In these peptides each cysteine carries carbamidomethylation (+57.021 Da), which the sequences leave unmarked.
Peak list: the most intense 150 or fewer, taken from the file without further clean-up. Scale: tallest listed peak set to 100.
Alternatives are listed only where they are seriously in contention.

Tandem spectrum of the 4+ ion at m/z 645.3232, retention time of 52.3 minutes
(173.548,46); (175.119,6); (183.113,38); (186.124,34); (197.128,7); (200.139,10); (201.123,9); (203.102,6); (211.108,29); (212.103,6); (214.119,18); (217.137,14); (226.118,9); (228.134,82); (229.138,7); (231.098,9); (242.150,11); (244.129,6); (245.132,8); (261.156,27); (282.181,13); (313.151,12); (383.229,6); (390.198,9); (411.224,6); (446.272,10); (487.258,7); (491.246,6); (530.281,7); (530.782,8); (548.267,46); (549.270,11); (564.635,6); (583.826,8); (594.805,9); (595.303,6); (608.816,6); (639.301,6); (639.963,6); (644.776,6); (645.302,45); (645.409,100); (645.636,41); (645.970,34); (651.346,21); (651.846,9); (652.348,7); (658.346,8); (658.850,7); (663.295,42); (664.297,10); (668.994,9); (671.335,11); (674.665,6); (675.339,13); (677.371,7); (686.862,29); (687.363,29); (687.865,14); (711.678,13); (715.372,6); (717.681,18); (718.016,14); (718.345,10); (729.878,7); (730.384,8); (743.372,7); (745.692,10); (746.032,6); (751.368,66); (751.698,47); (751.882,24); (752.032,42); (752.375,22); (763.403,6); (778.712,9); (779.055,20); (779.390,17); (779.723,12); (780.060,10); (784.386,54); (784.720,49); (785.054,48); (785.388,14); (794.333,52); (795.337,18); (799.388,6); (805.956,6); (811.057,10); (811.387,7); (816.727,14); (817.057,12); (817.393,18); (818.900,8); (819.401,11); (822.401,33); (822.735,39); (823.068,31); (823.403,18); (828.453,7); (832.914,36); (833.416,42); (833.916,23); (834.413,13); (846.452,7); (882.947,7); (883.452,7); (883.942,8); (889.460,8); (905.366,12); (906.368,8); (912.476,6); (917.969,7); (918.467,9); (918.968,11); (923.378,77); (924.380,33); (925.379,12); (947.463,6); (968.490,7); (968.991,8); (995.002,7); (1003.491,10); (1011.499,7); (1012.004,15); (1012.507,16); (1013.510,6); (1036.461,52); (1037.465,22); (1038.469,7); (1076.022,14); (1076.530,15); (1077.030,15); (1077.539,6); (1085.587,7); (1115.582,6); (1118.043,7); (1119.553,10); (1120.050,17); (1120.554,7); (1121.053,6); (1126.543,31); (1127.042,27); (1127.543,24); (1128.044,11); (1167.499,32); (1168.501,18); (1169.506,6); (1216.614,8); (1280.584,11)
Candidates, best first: {"VNVVEQEKIDKLM(+15.99)IEMDGTENK": "strong, 90%"}
Elemental formula: C108H184N28O40S2
Monoisotopic mass: 2577.2666 Da
Precursor mass error: -1.1 ppm
Matched intensity: 21%
Neutral mass: 2577.264 Da
Peak annotations:
- a2, 186.124
- b2, 214.119
- y2-NH3, 244.129
- y2, 261.156
- y3, 390.198
- y4, 491.246
- y5, 548.267
- y5 13C, 549.270
- b6-H2O, 651.346
- b6-H2O 13C, 652.348
- y6, 663.295
- y6 13C, 664.297
- b13-NH3 2+, 763.403
- y7, 794.333
- y7 13C, 795.337
- b14 2+, 828.453
- y8-H2O, 905.366
- y8-H2O 13C, 906.368
- y8, 923.378
- y8 13C, 924.380
- y8 13C2, 925.379
- y9, 1036.461
- y9 13C, 1037.465
- y9 13C2, 1038.469

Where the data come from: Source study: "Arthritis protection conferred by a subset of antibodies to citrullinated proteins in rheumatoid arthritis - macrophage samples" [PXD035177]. The sample comes from Mus musculus. Experimental condition: material: macrophage protein extract; treatment: LPS stimulation overnight; dose: 500 ng/ml LPS; extract: immunoprecipitation with biotinylated monoclonal antibody. Digestion protease: trypsin. The spectra come from Orbitrap Fusion Lumos, and fragmentation was by HCD.